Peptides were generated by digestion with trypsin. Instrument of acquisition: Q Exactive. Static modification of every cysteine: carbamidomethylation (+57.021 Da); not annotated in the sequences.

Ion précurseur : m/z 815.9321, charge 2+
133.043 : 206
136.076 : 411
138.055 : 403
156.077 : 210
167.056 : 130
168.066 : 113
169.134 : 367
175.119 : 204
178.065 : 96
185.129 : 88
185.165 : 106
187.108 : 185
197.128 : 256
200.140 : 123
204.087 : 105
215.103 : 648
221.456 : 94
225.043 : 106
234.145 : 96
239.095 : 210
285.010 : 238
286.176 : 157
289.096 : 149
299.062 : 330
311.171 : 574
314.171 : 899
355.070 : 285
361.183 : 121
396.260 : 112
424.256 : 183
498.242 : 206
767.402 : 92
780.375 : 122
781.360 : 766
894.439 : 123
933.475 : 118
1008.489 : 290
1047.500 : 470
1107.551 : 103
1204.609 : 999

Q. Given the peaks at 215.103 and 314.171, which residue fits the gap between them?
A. Delta = 99.068; match: valine (V) (residue mass 99.068).

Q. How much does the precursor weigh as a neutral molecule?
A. 1629.850 Da. Working: subtract the proton mass 1.00728 from the m/z, then multiply by 2.

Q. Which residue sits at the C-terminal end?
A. R, that is, arginine.

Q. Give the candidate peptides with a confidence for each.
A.
  VDVLPVNLPGEHGQ(+0.98)R	highly likely, 95%

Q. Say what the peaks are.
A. 169.13 -> PV-CO internal, 175.12 -> y_1, 187.11 -> a_2, 197.13 -> PV internal, 215.10 -> b_2, 286.18 -> a_3, 311.17 -> PVN internal, 314.17 -> b_3, 361.18 -> y_3, 424.26 -> LPVN internal, 498.24 -> y_4, 781.36 -> y_7, 894.44 -> y_8, 1008.49 -> y_9, 1107.55 -> y_10, 1204.61 -> y_11

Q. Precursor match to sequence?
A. Calculation gives m/z 815.9310, hence an error of +1.3 ppm.

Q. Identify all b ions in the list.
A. b2 and b3.

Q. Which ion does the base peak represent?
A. Peak m/z 1204.609 -> y_11: the last 11 residues (PVNLPGEHGQR), charge 1+.